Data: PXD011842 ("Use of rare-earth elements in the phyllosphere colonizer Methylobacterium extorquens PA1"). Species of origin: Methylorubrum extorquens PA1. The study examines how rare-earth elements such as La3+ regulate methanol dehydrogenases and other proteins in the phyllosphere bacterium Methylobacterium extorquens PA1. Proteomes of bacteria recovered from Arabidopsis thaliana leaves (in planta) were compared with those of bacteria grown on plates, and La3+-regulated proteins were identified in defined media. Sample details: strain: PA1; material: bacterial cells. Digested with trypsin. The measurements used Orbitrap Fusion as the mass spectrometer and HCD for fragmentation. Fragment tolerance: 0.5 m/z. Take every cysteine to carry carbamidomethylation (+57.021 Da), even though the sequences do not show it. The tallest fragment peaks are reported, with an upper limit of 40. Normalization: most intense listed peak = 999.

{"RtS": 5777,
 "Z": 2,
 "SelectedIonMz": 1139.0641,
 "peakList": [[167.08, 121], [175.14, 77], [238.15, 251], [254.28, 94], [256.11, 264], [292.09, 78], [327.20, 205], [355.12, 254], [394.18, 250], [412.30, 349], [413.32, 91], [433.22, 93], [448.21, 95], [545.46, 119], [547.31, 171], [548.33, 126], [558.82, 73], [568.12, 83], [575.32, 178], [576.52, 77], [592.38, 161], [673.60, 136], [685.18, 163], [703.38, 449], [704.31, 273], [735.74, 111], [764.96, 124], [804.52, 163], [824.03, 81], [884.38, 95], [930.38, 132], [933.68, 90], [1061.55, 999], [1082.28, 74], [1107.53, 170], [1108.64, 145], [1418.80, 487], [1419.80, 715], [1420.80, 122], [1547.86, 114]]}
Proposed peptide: (+43.01)-IPSAVGYQPTLSTDMGALQER, 0.80 or anything else, 0.20
Measured neutral mass: 2276.114 Da
Identified fragments:
175.14	y1
545.46	y4
673.60	y6
804.52	y7
1107.53	y10
1418.80	y13
933.68	y17(2+)
254.28	b2
412.30	b4
764.96	y14-H2O(2+)
394.18	b4-H2O
703.38	a7
413.32	b4 iso1
1108.64	y10 iso1